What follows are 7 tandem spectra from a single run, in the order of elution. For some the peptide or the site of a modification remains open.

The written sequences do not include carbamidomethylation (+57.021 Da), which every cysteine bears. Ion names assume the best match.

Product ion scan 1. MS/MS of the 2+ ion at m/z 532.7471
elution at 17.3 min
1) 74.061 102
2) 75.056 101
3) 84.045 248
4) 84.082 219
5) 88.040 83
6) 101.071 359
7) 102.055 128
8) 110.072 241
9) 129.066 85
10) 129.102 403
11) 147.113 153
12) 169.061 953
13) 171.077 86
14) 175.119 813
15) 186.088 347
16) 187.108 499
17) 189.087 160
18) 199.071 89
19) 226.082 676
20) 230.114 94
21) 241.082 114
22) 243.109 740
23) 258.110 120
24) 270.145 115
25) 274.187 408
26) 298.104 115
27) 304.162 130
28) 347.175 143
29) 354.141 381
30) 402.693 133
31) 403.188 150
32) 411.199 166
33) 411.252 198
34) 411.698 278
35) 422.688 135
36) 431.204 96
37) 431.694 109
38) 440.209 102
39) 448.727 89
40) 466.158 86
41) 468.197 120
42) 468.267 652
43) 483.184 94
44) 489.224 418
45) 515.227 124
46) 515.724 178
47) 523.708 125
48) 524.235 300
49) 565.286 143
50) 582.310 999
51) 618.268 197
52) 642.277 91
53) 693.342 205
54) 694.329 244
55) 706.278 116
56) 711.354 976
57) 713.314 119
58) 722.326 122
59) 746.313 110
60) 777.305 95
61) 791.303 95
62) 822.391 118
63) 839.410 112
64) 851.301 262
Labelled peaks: 582.31 y5, 711.35 y6, 169.06 b2, 175.12 y1, 226.08 b3, 468.27 y4, 274.19 y2, 354.14 b4, 101.07 immonium Q, 186.09 int(GQ), 524.24 parent-NH3^2, 411.70 y7-NH3^2, 84.05 immonium E-H2O, 694.33 y6-NH3, 110.07 immonium H, 693.34 y6-H2O, 565.29 y5-NH3, 347.18 y6-H2O^2, 102.06 immonium E, 258.11 int(QE), 822.39 y7-NH3, 839.41 y7, 440.21 y8-NH3^2, 791.30 b8, 230.11 int(QE-CO), 483.18 b5, 466.16 b5-NH3
Leading candidate: AN[Ammonia-loss]GQENGHVR
P(correct): 0.35
Alternatives: ANGQ[Ammonia-loss]ENGHVR (0.30)
Same sequence; the site is what is uncertain.

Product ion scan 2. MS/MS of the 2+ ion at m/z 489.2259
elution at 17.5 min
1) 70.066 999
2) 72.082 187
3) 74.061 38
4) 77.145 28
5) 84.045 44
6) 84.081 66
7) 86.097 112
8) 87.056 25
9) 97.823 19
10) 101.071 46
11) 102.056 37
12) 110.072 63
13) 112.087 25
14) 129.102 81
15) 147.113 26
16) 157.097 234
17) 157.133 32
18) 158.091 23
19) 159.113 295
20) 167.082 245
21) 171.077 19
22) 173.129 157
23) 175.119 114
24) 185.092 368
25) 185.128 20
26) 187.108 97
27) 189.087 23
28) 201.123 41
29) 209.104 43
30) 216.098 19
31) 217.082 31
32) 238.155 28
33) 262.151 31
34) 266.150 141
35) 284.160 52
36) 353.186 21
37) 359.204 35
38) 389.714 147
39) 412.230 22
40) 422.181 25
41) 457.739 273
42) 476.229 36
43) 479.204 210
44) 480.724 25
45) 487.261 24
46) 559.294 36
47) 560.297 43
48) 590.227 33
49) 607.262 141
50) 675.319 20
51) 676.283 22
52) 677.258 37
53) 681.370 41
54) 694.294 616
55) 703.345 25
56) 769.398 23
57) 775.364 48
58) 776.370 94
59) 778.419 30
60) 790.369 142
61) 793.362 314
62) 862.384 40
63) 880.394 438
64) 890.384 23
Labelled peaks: 70.07 immonium P, 694.29 y6, 880.39 y8, 185.09 b2, 793.36 y7, 159.11 int(SV-CO), 167.08 b2-H2O, 157.10 a2, 479.20 y4, 72.08 immonium V, 607.26 y5, 266.15 b3-H2O, 175.12 y1, 187.11 int(SV), 284.16 b3, 101.07 immonium Q, 84.05 immonium Q-NH3, 862.38 y8-H2O, 262.15 y2, 112.09 immonium R-NH3, 422.18 y3, 158.09 y1-NH3, 676.28 y6-H2O, 353.19 b4-H2O, 216.10 int(SQ)
Leading candidate: PSVSQGCSR
P(correct): 0.99
Formula: C37H64N14O15S; From protein: CLIP-associating protein 2 (Clasp2, Q8BRT1); Protein positions: 528-536; Taxon: Mus musculus

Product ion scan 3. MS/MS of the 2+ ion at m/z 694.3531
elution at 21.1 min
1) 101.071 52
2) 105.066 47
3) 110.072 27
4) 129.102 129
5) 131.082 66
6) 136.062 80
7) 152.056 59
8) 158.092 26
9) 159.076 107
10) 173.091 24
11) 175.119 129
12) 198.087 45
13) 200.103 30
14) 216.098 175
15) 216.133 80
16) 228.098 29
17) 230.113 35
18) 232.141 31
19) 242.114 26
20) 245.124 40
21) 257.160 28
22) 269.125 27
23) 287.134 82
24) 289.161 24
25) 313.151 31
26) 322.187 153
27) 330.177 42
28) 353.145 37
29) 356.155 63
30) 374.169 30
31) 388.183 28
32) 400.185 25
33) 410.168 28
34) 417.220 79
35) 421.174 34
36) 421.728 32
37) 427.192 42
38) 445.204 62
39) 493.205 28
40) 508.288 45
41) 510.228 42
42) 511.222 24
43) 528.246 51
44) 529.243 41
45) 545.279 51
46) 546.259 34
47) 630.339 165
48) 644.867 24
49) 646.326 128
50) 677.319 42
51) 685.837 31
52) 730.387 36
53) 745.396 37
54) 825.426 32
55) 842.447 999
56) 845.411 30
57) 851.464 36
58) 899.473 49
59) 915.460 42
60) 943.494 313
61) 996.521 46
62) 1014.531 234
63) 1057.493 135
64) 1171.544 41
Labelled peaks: 842.45 y8, 943.49 y9, 1014.53 y10, 216.10 int(SQ), 175.12 y1, 646.33 y6, 159.08 b2, 287.13 int(ASQ), 417.22 y4, 131.08 a2, 356.16 b4-H2O, 445.20 b5, 101.07 immonium Q, 528.25 b6-H2O, 545.28 y5, 996.52 y10-H2O, 198.09 int(SQ-H2O), 427.19 b5-H2O, 745.40 y7, 230.11 int(TQ), 421.73 y8^2, 232.14 y2, 685.84 parent-NH3^2, 374.17 b4, 200.10 int(QA), 228.10 b3-H2O, 388.18 int(SQAT), 269.13 int(ASQ-H2O), 158.09 y1-NH3, 173.09 int(AT)
Leading candidate: SASQATPVTQGQGR
P(correct): 0.99
Formula: C55H94N20O22; From protein: Synapsin-1 (Syn1, O88935); Protein positions: 518-531; Taxon: Mus musculus

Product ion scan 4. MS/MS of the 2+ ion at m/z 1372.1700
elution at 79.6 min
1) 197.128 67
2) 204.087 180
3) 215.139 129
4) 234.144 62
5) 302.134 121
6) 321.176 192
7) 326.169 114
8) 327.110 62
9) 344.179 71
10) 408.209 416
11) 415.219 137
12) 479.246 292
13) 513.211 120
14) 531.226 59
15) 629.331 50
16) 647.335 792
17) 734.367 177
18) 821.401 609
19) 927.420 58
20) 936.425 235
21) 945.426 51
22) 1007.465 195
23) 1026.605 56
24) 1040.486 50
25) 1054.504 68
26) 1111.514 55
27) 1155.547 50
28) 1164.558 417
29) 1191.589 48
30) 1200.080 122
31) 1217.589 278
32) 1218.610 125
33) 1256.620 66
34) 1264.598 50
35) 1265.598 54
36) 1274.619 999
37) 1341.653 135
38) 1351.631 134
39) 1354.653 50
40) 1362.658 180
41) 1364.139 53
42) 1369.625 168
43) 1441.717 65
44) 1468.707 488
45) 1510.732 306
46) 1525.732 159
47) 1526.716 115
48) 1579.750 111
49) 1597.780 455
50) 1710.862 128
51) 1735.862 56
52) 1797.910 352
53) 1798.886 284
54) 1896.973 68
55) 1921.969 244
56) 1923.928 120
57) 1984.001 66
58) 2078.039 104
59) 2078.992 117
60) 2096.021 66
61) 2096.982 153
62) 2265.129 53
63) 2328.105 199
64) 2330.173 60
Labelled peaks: 1274.62 y14, 647.34 y7, 821.40 y9, 1468.71 b14, 1597.78 y17, 1164.56 y24^2, 408.21 y4, 1797.91 y19, 1510.73 y16, 479.25 y5, 1217.59 y13, 936.43 y10, 2328.11 y24, 1007.47 y11, 321.18 y3, 1362.66 parent-H2O^2, 734.37 y8, 1369.63 b13, 1525.73 b15, 415.22 b4, 1341.65 a13, 1351.63 b13-H2O, 215.14 b2, 1710.86 y18, 1200.08 y25^2, 302.13 int(TEA), 326.17 b3-H2O, 1579.75 y17-H2O, 344.18 b3, 1896.97 y20, 197.13 b2-H2O, 1984.00 y21, 1256.62 y14-H2O, 234.14 y2, 531.23 int(PSCSV), 927.42 b9-H2O, 1735.86 b17, 945.43 b9, 1264.60 y26^2, 629.33 y7-H2O, 1155.55 y24-H2O^2
Leading candidate: LTEAPSCSVSISHVGPIADSSPAASSSK isolated at M+1
P(correct): 0.99
Formula: C114H188N32O44S; From protein: PHD finger protein 24 (Phf24, Q80TL4); Protein positions: 328-355; Taxon: Mus musculus

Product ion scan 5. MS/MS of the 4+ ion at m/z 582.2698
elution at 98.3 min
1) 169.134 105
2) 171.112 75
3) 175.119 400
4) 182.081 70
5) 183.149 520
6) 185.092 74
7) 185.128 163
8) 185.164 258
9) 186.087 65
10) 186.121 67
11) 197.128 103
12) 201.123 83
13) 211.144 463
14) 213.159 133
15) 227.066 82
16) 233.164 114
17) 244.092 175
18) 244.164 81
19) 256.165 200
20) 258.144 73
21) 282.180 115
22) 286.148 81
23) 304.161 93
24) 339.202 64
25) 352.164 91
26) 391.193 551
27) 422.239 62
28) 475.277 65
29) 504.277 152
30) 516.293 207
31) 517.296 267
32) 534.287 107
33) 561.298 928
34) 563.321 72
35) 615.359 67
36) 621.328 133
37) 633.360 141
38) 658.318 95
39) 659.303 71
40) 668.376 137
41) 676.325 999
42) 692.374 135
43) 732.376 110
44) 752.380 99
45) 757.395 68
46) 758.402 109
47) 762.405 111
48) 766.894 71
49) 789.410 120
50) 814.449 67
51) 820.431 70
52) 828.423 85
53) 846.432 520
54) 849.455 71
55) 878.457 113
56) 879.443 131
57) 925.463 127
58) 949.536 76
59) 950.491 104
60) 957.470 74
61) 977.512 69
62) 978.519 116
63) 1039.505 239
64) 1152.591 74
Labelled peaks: 676.33 y6, 561.30 y5, 391.19 y3, 175.12 y1, 504.28 y4, 658.32 y6-H2O, 304.16 y2, 286.15 y2-H2O, 258.14 int(GLS)
Leading candidate: TNGLGNHANESAHNMTDGLSER isolated at M+1
P(correct): 0.50
Alternatives: TN[Deamidated]GLGNHANESAHNMTDGLSER (0.30)
Deamidation and a 13C precursor both add about 1 Da.

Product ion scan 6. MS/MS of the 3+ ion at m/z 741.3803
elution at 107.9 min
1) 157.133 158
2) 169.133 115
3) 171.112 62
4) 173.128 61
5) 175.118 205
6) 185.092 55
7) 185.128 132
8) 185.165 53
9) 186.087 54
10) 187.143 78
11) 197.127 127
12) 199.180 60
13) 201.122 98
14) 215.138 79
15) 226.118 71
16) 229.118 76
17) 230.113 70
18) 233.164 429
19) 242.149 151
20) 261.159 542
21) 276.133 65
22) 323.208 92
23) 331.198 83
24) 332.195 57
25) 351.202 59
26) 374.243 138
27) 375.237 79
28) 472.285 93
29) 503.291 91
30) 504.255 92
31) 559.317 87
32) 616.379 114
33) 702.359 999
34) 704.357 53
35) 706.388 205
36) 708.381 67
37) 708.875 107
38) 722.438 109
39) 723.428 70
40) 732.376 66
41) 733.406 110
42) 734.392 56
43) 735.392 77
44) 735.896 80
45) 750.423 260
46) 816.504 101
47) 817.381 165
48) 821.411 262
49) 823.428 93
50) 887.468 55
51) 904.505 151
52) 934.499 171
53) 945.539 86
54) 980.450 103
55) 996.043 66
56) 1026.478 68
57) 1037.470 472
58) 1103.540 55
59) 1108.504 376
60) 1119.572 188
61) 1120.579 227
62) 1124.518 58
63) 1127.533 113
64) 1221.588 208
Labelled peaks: 175.12 y1, 157.13 a2, 185.13 b2, 616.38 y5, 816.50 y7, 503.29 y4, 945.54 y8, 375.24 y3
Leading candidate: AIAQSQSVQESM[Oxidation]ESLLQSIR isolated at M+1
P(correct): 0.70

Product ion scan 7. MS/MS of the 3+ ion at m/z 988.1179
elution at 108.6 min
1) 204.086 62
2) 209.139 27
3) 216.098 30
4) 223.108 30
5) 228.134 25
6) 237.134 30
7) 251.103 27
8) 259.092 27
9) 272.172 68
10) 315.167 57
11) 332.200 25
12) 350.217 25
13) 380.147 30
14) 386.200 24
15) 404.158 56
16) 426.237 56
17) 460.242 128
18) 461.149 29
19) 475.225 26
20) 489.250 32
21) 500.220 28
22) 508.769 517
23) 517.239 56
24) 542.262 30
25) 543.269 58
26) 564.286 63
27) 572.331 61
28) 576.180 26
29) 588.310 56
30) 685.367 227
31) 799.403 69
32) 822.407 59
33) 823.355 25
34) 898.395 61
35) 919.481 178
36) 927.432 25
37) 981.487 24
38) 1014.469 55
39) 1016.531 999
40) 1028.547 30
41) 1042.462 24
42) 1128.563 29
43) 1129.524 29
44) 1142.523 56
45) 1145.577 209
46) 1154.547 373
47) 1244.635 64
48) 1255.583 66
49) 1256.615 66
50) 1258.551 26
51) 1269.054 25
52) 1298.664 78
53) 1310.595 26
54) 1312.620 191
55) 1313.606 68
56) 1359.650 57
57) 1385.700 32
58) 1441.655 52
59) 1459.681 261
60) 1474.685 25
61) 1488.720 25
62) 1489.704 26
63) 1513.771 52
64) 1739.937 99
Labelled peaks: 1016.53 y8, 508.77 y8^2, 1145.58 y9, 919.48 y7, 460.24 y7^2, 1244.64 y10, 564.29 y9-H2O^2, 572.33 y4, 1359.65 y11, 315.17 int(SNL), 426.24 b5, 1142.52 b11, 1014.47 b10, 216.10 b3, 223.11 int(SY-CO), 461.15 int(DSEE), 1128.56 y9-NH3, 251.10 int(SY), 259.09 int(EE), 228.13 int(NL), 1488.72 y12
Leading candidate: AGSPLCNSNLQDSEEDVEPPSYHLFR isolated at M+1
P(correct): 0.90
Formula: C126H189N35O46S; From protein: Rho GTPase-activating protein 35 (Arhgap35, Q91YM2); Protein positions: 973-998; Taxon: Mus musculus

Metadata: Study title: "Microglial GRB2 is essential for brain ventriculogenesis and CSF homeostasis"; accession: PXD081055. The sample comes from Mus musculus. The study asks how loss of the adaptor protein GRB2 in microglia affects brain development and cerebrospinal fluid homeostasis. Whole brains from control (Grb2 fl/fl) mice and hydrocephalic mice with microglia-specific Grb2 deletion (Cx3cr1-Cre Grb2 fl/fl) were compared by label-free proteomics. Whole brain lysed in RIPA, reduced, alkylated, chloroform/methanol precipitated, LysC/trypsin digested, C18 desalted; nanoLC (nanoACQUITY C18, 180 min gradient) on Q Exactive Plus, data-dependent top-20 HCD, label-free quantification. Conditions of this sample: material: whole brain; genotype: microglia-specific Grb2 knockout (Cx3cr1-Cre Grb2 fl/fl); health: hydrocephalus. The enzyme used for digestion was trypsin. The instrument was Q Exactive Plus, and the fragmentation method was HCD.